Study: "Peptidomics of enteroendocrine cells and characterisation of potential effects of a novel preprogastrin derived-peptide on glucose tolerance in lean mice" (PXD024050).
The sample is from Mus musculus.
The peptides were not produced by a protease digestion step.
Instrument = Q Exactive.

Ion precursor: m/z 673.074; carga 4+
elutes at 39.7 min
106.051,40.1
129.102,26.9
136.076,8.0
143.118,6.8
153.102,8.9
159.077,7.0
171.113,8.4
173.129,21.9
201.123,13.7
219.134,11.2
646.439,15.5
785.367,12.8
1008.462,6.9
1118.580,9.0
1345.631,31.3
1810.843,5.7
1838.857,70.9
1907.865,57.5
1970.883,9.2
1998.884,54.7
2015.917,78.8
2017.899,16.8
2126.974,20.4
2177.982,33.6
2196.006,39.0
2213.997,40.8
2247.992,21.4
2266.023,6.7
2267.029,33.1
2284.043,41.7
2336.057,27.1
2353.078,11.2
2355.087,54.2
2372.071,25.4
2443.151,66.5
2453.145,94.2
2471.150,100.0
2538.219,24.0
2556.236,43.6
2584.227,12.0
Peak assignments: y1 (106.051) | y2 (219.134) | b9 (1118.580) | b15 (1838.857) | b16 (1998.884) | b17 (2126.974) | b18 (2213.997) | b21 (2471.150) | b22 (2584.227) | y2-H2O (201.123) | y21-NH3 (2353.078) | b18-H2O (2196.006) | b19-H2O (2267.029) | b21-H2O (2453.145) | a16 (1970.883) | a21 (2443.151) | a22 (2556.236) | internal AV-CO (143.118) | internal SA (159.077) | internal AV (171.113) | immonium Y (136.076)
What it could be:
1) YRKLLEGEEC[+57.0215]RMSGEC[+57.0215]KSAVSIS | 0.90
PTMs: carbamidomethylation on C10 and carbamidomethylation on C16
Elemental formula: C110H185N33O39S3
Theoretical neutral mass: 2688.2670 Da
Share of listed intensity explained: 58%
Cleavages seen: 7 of 22
Source protein: Keratin, type II cytoskeletal 4 (Krt4, P07744)
Observed mass: 2688.267 Da
Residues the ladder does not order: Y1-E9, C10-E15, A19-S21